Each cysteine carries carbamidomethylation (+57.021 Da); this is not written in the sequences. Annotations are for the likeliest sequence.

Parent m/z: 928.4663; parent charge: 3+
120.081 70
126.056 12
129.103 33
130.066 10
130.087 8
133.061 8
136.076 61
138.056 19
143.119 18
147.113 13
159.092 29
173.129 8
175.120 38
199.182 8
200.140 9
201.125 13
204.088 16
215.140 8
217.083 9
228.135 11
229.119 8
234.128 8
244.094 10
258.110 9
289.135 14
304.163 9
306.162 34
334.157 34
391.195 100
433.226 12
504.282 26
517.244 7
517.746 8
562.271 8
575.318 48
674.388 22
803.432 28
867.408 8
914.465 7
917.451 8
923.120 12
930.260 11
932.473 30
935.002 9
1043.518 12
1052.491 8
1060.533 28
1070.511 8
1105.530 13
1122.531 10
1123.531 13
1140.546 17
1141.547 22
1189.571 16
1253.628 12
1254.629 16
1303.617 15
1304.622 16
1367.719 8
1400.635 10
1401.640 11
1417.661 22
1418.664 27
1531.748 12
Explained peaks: {"175.120": "y1 +R", "304.163": "y2 +E", "391.195": "y3 +S", "504.282": "y4 +I", "575.318": "y5 +A", "674.388": "y6 +V", "803.432": "y7 +E", "932.473": "y8 +E", "1060.533": "y9 +Q", "1189.571": "y10 +E", "1303.617": "y11 +N", "1417.661": "y12 +N", "334.157": "b2 +WF", "433.226": "b3 +V", "867.408": "b7", "1140.546": "b10 +TTA", "1253.628": "b11 +L", "914.465": "y8-H2O", "1400.635": "y12-NH3", "1122.531": "b10-H2O", "306.162": "a2", "173.129": "IS-CO internal", "200.140": "LN-CO internal", "201.125": "IS internal", "217.083": "DT internal", "228.135": "LN internal", "229.119": "EV internal", "244.094": "NE internal", "258.110": "EQ internal", "120.081": "Imm-F", "159.092": "Imm-W", "1123.531": "b10-H2O isotope", "1141.547": "b10 isotope", "1254.629": "b11 isotope", "1304.622": "y11 isotope", "1401.640": "y12-NH3 isotope", "1418.664": "y12 isotope"}
Interpretation: WFVADTFTTALLNNEQEEVAISER
Reliability: very high, 99%
Modified residues: none | Chemical formula: C124H187N31O42 | Theoretical neutral mass: 2782.3450 Da | Bond coverage: 17 of 23 | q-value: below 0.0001 | Stretches of unproven order: W1-F2, A4-F7, T8-A10

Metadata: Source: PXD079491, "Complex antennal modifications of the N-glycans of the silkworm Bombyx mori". The specimen is from Bombyx mori. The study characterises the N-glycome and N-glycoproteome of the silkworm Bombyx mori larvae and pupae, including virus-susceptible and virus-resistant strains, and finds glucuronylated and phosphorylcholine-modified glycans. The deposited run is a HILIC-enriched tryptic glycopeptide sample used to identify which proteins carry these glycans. Proteins were cut into peptides with trypsin. Mass spectrometer Q Exactive HF, fragmentation HCD.